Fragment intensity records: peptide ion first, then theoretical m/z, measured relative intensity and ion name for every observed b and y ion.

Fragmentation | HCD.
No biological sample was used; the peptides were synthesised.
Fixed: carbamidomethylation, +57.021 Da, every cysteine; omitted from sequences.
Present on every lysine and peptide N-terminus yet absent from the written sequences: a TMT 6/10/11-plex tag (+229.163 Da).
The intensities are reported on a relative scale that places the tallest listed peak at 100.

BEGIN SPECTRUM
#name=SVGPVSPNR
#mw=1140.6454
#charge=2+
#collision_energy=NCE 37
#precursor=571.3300
#,ProductMz,rel_int (%),Annotation
1,175.12,58,y1+
2,317.20,65,b1+
3,386.21,22,y3+
4,416.27,48,b2+
5,473.29,69,b3+
6,570.34,11,b4+
7,572.32,7,y5+
8,669.41,84,b5+
9,726.39,81,y7+
10,756.45,100,b6+
11,825.46,51,y8+
12,967.54,34,b8+
END SPECTRUM

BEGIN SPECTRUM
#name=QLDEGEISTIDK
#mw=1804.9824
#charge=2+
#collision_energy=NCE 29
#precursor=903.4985
#,ProductMz,rel_int (%),Annotation
1,358.23,26,b1+
2,376.28,100,y1+
3,471.31,16,b2+
4,491.30,20,y2+
5,586.34,62,b3+
6,705.43,10,y4+
7,715.38,24,b4+
8,792.47,22,y5+
9,901.45,25,b6+
10,905.55,21,y6+
11,1014.53,21,b7+
12,1091.61,18,y8+
13,1101.56,4,b8+
14,1220.66,42,y9+
15,1315.69,6,b10+
16,1335.68,15,y10+
17,1430.72,66,b11+
18,1448.77,28,y11+
END SPECTRUM

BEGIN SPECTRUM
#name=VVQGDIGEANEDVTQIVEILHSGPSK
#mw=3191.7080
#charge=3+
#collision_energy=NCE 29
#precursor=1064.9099
#,ProductMz,rel_int (%),Annotation
1,329.24,17,b1+
2,376.28,11,y1+
3,421.24,28,y6++
4,428.31,17,b2+
5,477.78,11,y7++
6,534.32,6,y8++
7,556.37,11,b3+
8,560.36,22,y3+
9,598.85,6,y9++
10,617.38,56,y4+
11,648.38,6,y10++
12,704.41,83,y5+
13,728.41,33,b5+
14,841.47,100,y6+
15,869.01,6,y14++
16,898.52,11,b7+
17,954.56,50,y7+
18,1027.56,28,b8+
19,1067.64,17,y8+
20,1098.60,22,b9+
21,1196.68,22,y9+
22,1212.64,11,b10+
23,1245.16,6,b21++
24,1288.67,17,b22++
25,1295.75,28,y10+
26,1317.18,6,b23++
27,1341.68,11,b11+
28,1408.84,11,y11+
29,1456.71,17,b12+
30,1555.78,22,b13+
31,1637.94,6,y13+
32,1656.83,6,b14+
END SPECTRUM

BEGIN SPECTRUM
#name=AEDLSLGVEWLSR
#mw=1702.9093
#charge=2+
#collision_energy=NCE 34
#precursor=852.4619
#,ProductMz,rel_int (%),Annotation
1,175.12,30,y1+
2,262.15,9,y2+
3,301.21,28,b1+
4,375.24,6,y3+
5,430.25,25,b2+
6,545.28,100,b3+
7,561.31,42,y4+
8,658.36,16,b4+
9,690.36,6,y5+
10,745.39,18,b5+
11,789.43,3,y6+
12,846.45,15,y7+
13,858.48,14,b6+
14,915.50,18,b7+
15,959.53,6,y8+
16,1014.57,11,b8+
17,1046.56,10,y9+
18,1143.61,25,b9+
19,1159.65,32,y10+
20,1274.67,7,y11+
21,1329.69,3,b10+
22,1403.72,5,y12+
23,1442.77,2,b11+
24,1529.80,3,b12+
END SPECTRUM

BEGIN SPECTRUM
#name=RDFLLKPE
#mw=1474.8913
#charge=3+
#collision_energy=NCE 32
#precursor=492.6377
#,ProductMz,rel_int (%),Annotation
1,148.06,1,y1+
2,245.11,100,y2+
3,251.15,47,b2++
4,301.69,2,y3++
5,324.69,10,b3++
6,381.23,17,b4++
7,437.77,23,b5++
8,501.30,4,b2+
9,602.37,28,y3+
10,616.40,80,b6++
11,715.46,10,y4+
12,761.45,6,b4+
13,828.54,3,y5+
14,874.53,6,b5+
15,975.61,7,y6+
END SPECTRUM

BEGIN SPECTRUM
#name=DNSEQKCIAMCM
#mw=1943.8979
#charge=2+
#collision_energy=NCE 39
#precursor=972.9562
#,ProductMz,rel_int (%),Annotation
1,150.06,4,y1+
2,310.09,41,y2+
3,345.20,100,b1+
4,441.13,3,y3+
5,459.24,37,b2+
6,546.27,35,b3+
7,580.82,42,b6++
8,660.83,92,b7++
9,675.31,55,b4+
10,717.38,39,b8++
11,752.90,33,b9++
12,803.37,43,b5+
13,818.42,7,b10++
14,898.43,3,b11++
15,1142.54,5,y7+
16,1160.63,6,b6+
17,1270.60,2,y8+
18,1320.66,4,b7+
19,1433.75,1,b8+
END SPECTRUM

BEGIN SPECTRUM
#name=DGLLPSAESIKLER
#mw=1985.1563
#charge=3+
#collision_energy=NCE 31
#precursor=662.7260
#,ProductMz,rel_int (%),Annotation
1,175.12,38,y1+
2,304.16,3,y2+
3,345.20,16,b1+
4,402.22,5,b2+
5,417.25,6,y3+
6,487.81,45,y6++
7,515.30,29,b3+
8,552.33,4,y7++
9,587.85,5,y8++
10,628.39,79,b4+
11,631.37,3,y9++
12,679.90,76,y10++
13,736.44,19,y11++
14,774.50,6,y4+
15,785.47,28,b11++
16,792.98,4,y12++
17,812.47,10,b6+
18,821.49,45,y13++
19,842.01,18,b12++
20,883.51,9,b7+
21,887.59,4,y5+
22,906.53,100,b13++
23,974.62,6,y6+
24,1012.55,20,b8+
25,1099.58,5,b9+
26,1103.66,4,y7+
27,1174.70,5,y8+
28,1261.73,6,y9+
29,1358.78,26,y10+
END SPECTRUM

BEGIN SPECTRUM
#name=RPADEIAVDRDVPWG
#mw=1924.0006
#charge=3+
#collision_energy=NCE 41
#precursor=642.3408
#,ProductMz,rel_int (%),Annotation
1,193.64,5,b1++
2,262.12,17,y2+
3,277.68,5,b3++
4,335.20,100,b4++
5,359.17,26,y3+
6,386.27,12,b1+
7,399.72,44,b5++
8,456.26,13,b6++
9,458.24,2,y4+
10,491.78,20,b7++
11,541.31,6,b8++
12,554.36,3,b3+
13,598.83,16,b9++
14,669.39,14,b4+
15,676.88,4,b10++
16,729.37,10,y6+
17,734.39,36,b11++
18,783.93,5,b12++
19,798.43,9,b5+
20,844.39,7,y7+
21,943.46,7,y8+
22,982.55,4,b7+
23,1014.50,16,y9+
24,1127.58,7,y10+
25,1196.65,3,b9+
26,1256.63,7,y11+
END SPECTRUM

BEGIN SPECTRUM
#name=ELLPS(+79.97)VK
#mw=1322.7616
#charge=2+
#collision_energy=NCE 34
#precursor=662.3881
#,ProductMz,rel_int (%),Annotation
1,359.21,44,b1+
2,376.28,40,y1+
3,472.30,64,b2+
4,475.34,25,y2+
5,483.29,2,y6++
6,585.38,100,b3+
END SPECTRUM